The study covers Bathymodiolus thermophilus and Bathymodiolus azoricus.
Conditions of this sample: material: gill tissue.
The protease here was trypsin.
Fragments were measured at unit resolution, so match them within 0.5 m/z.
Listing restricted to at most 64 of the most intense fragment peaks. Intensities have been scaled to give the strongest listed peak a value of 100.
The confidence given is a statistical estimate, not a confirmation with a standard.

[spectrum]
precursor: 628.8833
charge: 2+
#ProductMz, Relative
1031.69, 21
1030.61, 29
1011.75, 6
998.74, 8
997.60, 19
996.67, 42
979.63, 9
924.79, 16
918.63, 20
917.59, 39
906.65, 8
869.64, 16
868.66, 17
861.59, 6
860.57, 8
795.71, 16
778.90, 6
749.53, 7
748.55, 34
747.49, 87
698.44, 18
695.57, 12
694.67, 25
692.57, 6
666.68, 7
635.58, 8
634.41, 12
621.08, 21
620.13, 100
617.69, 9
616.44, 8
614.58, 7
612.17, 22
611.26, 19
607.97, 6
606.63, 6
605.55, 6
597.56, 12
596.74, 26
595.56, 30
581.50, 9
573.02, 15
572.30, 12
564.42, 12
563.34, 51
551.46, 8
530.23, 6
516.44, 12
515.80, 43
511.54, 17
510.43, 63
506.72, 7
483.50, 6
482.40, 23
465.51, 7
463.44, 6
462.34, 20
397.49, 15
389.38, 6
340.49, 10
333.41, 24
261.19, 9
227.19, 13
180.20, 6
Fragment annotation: 333.41 y3, 462.34 y4, 563.34 y5, 634.41 y6, 747.49 y7, 860.57 y8, 917.59 y9, 1030.61 y10, 515.80 y10++, 227.19 b2, 397.49 b4, 510.43 b5, 694.67 b7, 795.71 b8, 924.79 b9, 1011.75 b10, 616.44 y6-H2O, 605.55 b6-H2O, 906.65 b9-H2O, 482.40 a5, 595.56 a6, 620.13 parent-H2O++, 463.44 y4 M+1, 511.54 b5 M+1, 564.42 y5 M+1, 695.57 b7 M+1, 748.55 y7 M+1, 918.63 y9 M+1, 1031.69 y10 M+1
Matches:
1. LLLGILATESAR (secure)
Formula: C56H101N15O17 | Monoisotopic mass: 1255.7500 Da | Precursor mass error: +1.6 ppm | Intensity explained: 65% | Cleavages seen: 9 of 11 | Precursor neutral mass: 1255.752 Da | Residues whose order the peaks leave open: A11-R12